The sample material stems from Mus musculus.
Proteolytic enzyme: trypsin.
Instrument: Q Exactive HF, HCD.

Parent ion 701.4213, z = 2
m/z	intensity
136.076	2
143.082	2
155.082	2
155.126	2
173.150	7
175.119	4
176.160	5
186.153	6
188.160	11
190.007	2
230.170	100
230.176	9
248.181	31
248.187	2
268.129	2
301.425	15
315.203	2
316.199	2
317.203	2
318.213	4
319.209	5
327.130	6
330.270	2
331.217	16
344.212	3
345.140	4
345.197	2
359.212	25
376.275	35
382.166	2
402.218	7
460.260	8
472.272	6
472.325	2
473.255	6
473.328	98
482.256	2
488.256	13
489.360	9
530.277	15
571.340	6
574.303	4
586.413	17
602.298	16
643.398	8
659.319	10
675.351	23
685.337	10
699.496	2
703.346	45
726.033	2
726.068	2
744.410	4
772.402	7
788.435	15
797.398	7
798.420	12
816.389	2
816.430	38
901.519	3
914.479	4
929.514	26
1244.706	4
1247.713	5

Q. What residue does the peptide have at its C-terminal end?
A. The residue is lysine (K).

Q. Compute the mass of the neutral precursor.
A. Take the m/z, subtract 1.00728, multiply what remains by 2, and you get 1400.828 Da.

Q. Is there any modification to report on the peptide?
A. Yes, this peptide carries a TMT 6/10/11-plex tag on the N-terminus and a TMT 6/10/11-plex tag on K8.

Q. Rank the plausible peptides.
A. [+229.1629]-EENTILPK[+229.1629]
Conf.: 99%

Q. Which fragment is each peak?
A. [(230.170, "tag ion"), (327.130, "internal ENT-H2O"), (331.217, "a1"), (345.140, "internal ENT"), (359.212, "b1"), (376.275, "y1"), (460.260, "a2"), (473.328, "y2"), (488.256, "b2"), (574.303, "a3"), (586.413, "y3"), (602.298, "b3"), (675.351, "a4"), (685.337, "b4-H2O"), (699.496, "y4"), (703.346, "b4"), (788.435, "a5"), (798.420, "b5-H2O"), (816.430, "b5"), (901.519, "a6"), (929.514, "b6")]

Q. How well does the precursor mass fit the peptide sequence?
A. 0.0 ppm, based on a calculated m/z of 701.4213.

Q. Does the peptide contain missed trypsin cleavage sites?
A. Missed sites: 0.

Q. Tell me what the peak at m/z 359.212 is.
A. m/z 359.212, ion b1, the first residue (E), charge 1+.